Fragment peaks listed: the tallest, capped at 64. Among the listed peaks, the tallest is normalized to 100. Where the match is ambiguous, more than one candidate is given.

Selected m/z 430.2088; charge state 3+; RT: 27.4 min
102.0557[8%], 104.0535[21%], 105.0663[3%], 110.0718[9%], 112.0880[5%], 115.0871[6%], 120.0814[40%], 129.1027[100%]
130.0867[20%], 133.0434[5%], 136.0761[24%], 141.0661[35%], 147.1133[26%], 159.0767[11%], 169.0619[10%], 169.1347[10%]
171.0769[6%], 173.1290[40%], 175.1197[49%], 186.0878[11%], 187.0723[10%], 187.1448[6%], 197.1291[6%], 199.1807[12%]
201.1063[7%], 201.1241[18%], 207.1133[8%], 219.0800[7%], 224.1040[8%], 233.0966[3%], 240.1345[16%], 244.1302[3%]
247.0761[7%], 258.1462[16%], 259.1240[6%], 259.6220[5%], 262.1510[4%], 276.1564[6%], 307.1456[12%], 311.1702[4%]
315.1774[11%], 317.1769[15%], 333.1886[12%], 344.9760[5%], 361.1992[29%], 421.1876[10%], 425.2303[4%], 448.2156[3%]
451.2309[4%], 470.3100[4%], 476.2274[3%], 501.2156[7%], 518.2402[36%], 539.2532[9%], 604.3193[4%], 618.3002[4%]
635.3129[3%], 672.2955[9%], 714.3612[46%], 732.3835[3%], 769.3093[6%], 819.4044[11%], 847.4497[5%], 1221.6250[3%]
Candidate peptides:
#1 ADMEKPVPMDR, probability 99%
Elemental formula: C53H89N15O18S2; Error: +7.3 ppm; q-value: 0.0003; Measured neutral mass: 1287.605 Da
Fragment ions:
imm E	102.0557
imm M	104.0535
imm R-NH3	112.0880
a_2+	159.0767
b_2-H2O+	169.0619
y_1+	175.1197
b_2+	187.0723
y_4++	259.6220
y_3+	421.1876
y_4-NH3+	501.2156
y_4+	518.2402
b_6+	672.2955
y_6+	714.3612

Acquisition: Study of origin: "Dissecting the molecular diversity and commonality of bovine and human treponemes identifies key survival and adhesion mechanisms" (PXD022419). Experimental condition: material: cell pellet. Proteolysis was carried out with trypsin. Mass spectrometer: Q Exactive.